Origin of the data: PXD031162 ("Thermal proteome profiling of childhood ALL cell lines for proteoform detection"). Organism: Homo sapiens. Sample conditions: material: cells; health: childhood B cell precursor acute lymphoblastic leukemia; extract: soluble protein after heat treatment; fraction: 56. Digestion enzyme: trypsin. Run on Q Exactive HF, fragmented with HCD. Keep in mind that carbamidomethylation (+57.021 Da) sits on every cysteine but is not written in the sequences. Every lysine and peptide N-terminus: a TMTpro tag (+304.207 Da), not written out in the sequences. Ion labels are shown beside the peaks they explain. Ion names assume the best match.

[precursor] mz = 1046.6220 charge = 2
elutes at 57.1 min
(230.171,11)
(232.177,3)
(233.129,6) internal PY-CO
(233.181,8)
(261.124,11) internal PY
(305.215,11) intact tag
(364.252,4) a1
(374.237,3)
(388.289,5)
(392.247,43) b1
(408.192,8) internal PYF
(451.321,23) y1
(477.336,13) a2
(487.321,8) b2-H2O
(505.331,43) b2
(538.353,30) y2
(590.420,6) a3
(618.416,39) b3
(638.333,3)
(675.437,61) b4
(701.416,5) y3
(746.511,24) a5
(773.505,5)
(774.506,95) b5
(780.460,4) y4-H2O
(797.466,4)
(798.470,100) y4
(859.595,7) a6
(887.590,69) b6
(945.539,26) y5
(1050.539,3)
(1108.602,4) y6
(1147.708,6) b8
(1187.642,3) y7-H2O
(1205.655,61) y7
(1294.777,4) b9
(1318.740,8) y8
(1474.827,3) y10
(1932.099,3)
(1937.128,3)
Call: SIIGVIPYFPYSK (confidence 99%)
Mods: only the fixed ones
Chemical formula: C90[13C]14H160N16[15N]4O24
Precursor error: +1.4 ppm
Bonds covered: 12 of 12
From protein: Phosphoribosyl pyrophosphate synthase-associated protein 2 (PRPSAP2, O60256)
Species: Homo sapiens
Order not shown by the fragments: none